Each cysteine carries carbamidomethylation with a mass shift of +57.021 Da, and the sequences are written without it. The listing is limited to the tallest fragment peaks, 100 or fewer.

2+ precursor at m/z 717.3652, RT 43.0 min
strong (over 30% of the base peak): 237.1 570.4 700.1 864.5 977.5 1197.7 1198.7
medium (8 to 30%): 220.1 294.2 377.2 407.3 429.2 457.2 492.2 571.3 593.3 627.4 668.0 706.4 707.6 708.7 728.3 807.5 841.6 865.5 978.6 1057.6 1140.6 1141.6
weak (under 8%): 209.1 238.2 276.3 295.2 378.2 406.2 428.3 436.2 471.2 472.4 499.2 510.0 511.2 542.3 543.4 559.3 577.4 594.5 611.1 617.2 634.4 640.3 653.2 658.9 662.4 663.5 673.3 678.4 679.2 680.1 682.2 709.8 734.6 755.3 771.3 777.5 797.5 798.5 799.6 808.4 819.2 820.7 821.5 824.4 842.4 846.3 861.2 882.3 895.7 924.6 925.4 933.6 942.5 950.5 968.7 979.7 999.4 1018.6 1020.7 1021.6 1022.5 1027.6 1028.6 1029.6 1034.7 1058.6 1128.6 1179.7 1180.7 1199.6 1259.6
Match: VHGYLGTITDAMR - 99%
Modifications: none; Chemical formula: C62H100N18O19S; Theoretical neutral mass: 1432.7133 Da; Mass error: +1.8 ppm; Intensity explained: 70%; Cleavages seen: 12 of 12; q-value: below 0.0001; Order taken from the database: none
Labelled peaks: 1197.7 [y(11)], 1198.7 [y(11) 13C], 864.5 [y(8)], 570.4 [b(5)], 237.1 [b(2)], 977.5 [y(9)], 457.2 [b(4)], 708.7 [parent-H2O++], 865.5 [y(8) 13C], 978.6 [y(9) 13C], 571.3 [b(5) 13C], 593.3 [y(5)], 668.0 [y(12)++], 377.2 [y(3)], 1140.6 [y(10)], 429.2 [a(4)], 807.5 [y(7)], 294.2 [b(3)], 728.3 [b(7)], 220.1 [b(2)-NH3], 492.2 [y(4)], 706.4 [y(6)], 1057.6 [b(10)], 841.6 [b(8)], 627.4 [b(6)], 1141.6 [y(10) 13C], 842.4 [b(8) 13C], 594.5 [y(5) 13C], 542.3 [a(5)], 942.5 [b(9)], 209.1 [a(2)], 1058.6 [b(10) 13C], 1259.6 [b(12)], 378.2 [y(3) 13C], 808.4 [y(7) 13C], 1128.6 [b(11)], 1179.7 [y(11)-H2O]

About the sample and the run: Species sampled: Cutibacterium granulosum DSM 20700. Peptides were generated by digestion with trypsin. Fragmentation: CID; instrument: Orbitrap Fusion Lumos. Fragments were measured at unit resolution, so match them within 0.5 m/z.